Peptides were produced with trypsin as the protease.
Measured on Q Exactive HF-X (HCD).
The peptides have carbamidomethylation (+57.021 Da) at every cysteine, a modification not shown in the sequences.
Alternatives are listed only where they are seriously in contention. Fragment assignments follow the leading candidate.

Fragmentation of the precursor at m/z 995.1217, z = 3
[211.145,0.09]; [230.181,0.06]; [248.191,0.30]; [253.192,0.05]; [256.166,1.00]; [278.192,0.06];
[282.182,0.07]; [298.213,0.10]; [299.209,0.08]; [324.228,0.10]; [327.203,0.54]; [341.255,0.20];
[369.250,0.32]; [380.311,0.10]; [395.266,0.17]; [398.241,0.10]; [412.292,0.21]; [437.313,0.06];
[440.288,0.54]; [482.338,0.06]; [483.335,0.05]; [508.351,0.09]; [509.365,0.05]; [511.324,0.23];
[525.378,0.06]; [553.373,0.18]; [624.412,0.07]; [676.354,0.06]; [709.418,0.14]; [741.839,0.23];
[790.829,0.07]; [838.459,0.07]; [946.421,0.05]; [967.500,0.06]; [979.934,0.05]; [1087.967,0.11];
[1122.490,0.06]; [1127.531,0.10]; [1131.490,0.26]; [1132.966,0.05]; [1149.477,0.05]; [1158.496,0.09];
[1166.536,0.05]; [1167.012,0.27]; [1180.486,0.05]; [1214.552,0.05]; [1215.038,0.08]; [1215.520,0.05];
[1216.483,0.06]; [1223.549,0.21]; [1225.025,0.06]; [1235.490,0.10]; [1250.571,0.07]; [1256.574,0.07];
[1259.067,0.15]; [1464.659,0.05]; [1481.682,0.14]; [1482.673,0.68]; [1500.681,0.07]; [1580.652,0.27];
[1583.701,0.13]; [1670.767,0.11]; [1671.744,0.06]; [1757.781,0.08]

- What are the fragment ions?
  y2-H2O	230.18
y2	248.19
b3	256.17
int(LAL)	298.21
int(AALA)	327.20
a4	341.26
b4	369.25
y3	380.31
a5	412.29
b5	440.29
a6	525.38
b6	553.37
b7	624.41
y5	676.35
y6-H3PO4	709.42
y12-H3PO4++	741.84
y12++	790.83
y7-H3PO4	838.46
y8-H3PO4	967.50
y17-H3PO4++	979.93
y19-H3PO4++	1087.97
y9-H3PO4	1127.53
y20-H3PO4++	1131.49
y21-H3PO4++	1167.01
y20++	1180.49
y22-H3PO4++	1223.55
y10-H3PO4	1256.57
y23-H3PO4++	1259.07
y12-H3PO4	1482.67
y12	1580.65
y14-H3PO4	1670.77
y15-H3PO4	1757.78

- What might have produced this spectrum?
  LAALALASSENSSSTPEECEEMS(ph)EK(+4)PK(+4)
Chance of being right: 99%
Next best: none close

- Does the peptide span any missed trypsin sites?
  Count: 0.

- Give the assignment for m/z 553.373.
  The peak at m/z 553.373 is b6: the first 6 residues (LAALAL), charge 1+.

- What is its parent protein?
  Nucleolar protein 56 (NOP56, O00567), residues 454 to 480.